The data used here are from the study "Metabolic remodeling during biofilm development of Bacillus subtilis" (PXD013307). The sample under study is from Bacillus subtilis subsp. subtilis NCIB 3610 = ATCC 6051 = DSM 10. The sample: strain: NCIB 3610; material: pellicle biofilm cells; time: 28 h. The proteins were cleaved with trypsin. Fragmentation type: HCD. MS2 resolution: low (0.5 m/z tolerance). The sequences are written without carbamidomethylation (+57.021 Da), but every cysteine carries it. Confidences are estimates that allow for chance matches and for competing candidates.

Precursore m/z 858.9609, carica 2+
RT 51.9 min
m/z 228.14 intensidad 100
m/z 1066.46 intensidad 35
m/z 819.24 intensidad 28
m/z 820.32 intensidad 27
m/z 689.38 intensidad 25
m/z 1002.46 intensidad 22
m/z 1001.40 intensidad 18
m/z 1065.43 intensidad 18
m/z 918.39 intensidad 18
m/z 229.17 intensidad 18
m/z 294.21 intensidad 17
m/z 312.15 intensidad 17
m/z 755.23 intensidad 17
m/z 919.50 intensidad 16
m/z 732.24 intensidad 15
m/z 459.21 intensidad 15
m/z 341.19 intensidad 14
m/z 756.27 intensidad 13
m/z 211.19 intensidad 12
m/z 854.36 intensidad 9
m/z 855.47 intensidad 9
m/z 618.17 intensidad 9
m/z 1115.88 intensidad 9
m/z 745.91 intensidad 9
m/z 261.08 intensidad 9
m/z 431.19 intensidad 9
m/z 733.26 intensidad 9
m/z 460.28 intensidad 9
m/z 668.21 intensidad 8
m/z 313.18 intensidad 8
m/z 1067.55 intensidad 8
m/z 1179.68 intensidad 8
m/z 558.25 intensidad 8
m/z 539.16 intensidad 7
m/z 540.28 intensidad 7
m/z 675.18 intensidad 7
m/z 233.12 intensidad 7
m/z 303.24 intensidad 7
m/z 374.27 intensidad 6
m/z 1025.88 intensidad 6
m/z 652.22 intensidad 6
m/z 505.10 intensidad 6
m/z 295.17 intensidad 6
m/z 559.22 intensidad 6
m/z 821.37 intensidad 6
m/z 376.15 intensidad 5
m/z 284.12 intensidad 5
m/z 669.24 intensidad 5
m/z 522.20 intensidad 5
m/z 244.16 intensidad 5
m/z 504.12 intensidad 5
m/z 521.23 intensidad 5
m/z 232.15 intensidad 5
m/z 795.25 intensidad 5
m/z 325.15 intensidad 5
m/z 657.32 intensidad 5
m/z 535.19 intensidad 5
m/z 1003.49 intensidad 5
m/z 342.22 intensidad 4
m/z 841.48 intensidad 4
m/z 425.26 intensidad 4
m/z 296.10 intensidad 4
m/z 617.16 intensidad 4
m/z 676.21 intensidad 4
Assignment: INIPTIFVSGGPM(+15.99)AAGR - 0.99
Modified residues: oxidation on M13; Molecular formula: C76H125N21O22S; Calculated monoisotopic mass: 1715.9029 Da; Mass error: +2.5 ppm; Cleavages seen: 12 of 16; Protein match: Dihydroxy-acid dehydratase (ilvD, P51785)
What each peak is: b2 (228.14), y9 (819.24), y11 (1065.43), y10 (918.39), y8 (732.24), b3 (341.19), y6 (618.17), y8 iso1 (733.26), b5 (539.16), y7 (675.18), y3 (303.24), y4 (374.27), b6 (652.22), b5-NH3 (522.20), y5-NH3 (504.12), y2 (232.15), y7-H2O (657.32)